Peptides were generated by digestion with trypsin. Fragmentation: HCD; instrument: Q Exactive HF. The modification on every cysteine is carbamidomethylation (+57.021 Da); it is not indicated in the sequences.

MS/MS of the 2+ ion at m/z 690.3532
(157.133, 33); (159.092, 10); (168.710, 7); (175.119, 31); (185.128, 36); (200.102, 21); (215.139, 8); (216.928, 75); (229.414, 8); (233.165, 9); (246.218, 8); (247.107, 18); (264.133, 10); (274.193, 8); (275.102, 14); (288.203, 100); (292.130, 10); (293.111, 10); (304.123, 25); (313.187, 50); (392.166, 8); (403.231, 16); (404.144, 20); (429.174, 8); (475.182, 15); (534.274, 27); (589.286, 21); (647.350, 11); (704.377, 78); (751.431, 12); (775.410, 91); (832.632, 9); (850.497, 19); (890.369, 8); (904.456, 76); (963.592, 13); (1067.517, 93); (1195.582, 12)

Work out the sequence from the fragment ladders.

The uncharged mass of the precursor at m/z 690.3532 (2+) is 1378.692 Da.

y fragments, read from the C-terminus, starting with one water and one proton (19.018):
y1 175.119: +156.101 = R
y2 288.203: +113.084 = L/I
y3 403.231: +115.028 = D
y4 534.274: +131.043 = M
y5 647.350: +113.076 = L/I
y6 704.377: +57.027 = G
y7 775.410: +71.033 = A
y8 904.456: +129.046 = E
y9 1067.517: +163.061 = Y
y10 1195.582: +128.065 = Q
Step from the last y ion to MH+: 184.12 = a gap that could be A + L/I

For the b series, read from the N-terminus and start from a proton (1.007):
b2 185.128: +184.121 = a gap that could be A + L/I
b3 313.187: +128.059 = Q

So far the sequence reads [184.121]QYEAGLMDLR, with masses in place of the unread parts. L = Leu or Ile.

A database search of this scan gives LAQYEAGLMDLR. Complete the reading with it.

The gap of 184.121 is LA, calculated 184.121.
The whole peptide comes to 1378.691 Da, against 1378.692 measured.

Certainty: 99%
Fragment annotation:
m/z 175.119: y(1) +R
m/z 288.203: y(2) +L
m/z 403.231: y(3) +D
m/z 534.274: y(4) +M
m/z 647.350: y(5) +L
m/z 704.377: y(6) +G
m/z 775.410: y(7) +A
m/z 904.456: y(8) +E
m/z 1067.517: y(9) +Y
m/z 1195.582: y(10) +Q
m/z 185.128: b(2) +LA
m/z 313.187: b(3) +Q
m/z 589.286: y(10)-H2O^2
m/z 157.133: a(2)
m/z 200.102: int. AQ
m/z 264.133: int. QY-CO
m/z 275.102: int. YE-H2O
m/z 292.130: int. QY
m/z 293.111: int. YE